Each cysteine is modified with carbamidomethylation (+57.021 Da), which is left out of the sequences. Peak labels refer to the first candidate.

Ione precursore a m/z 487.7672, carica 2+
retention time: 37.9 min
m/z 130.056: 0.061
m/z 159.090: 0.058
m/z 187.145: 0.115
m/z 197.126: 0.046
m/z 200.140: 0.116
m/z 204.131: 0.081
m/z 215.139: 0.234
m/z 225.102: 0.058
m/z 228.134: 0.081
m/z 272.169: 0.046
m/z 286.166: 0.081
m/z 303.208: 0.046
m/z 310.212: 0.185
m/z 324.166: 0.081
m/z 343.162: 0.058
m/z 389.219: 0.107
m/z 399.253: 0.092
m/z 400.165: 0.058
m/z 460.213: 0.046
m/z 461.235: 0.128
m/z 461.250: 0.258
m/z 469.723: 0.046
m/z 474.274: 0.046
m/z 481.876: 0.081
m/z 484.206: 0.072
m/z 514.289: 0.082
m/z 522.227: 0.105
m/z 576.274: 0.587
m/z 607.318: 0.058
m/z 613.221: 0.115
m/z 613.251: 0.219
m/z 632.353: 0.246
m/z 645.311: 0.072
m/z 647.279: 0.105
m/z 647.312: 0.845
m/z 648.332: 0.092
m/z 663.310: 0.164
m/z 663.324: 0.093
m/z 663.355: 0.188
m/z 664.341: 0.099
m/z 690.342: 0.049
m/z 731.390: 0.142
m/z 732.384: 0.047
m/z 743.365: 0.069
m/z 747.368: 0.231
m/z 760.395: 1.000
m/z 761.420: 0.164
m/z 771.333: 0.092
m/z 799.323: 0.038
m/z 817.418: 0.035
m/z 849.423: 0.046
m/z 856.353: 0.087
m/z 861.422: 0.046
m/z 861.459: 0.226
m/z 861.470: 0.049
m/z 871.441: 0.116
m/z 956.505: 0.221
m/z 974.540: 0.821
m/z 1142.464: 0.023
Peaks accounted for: 187.145 = a_2; 197.126 = b_2-18; 215.139 = b_2; 310.212 = b_3-18; 461.250 = y_4; 514.289 = b_5; 576.274 = y_5; 647.312 = y_6; 743.365 = y_7-17; 760.395 = y_7
Possible identities:
1) LTLADGTQR - 99%
Modifications: none
Elemental formula: C40H71N13O15
Bonds covered: 4 of 8
Protein match: Vacuolar proton pump subunit B (D915_004925, A0A4E0R6S5)
Protein positions: 54-62
Species: Fasciola hepatica
Measured neutral mass: 973.520 Da
Residues whose order the peaks leave open: L1-T2, G6-R9

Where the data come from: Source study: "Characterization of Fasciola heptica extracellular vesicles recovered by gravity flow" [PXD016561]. Source organism: Fasciola hepatica. Recorded for this sample: material: extracellular vesicles from excretory-secretory products; time: adult stage, 5 h culture; extract: gravity flow dialysis isolation. The digest was prepared with trypsin.